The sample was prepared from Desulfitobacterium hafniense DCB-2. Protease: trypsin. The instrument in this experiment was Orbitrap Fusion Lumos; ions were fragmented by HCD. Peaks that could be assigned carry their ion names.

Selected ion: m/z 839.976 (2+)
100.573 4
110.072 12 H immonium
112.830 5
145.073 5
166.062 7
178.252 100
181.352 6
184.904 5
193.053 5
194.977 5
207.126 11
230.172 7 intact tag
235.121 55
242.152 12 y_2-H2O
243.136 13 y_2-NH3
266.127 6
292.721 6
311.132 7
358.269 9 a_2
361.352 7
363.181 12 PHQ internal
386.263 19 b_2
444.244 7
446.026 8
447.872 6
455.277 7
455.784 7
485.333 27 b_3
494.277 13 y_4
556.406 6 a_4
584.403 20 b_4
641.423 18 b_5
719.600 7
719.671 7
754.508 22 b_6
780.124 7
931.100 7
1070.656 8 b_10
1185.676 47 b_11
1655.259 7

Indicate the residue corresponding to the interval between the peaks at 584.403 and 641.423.
Difference 57.020, in line with glycine (G) (residue mass 57.021).

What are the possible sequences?
(+229.16)-GVVVGLSSAADPHQL (confidence 0.99)

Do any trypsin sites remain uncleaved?
Count: 0.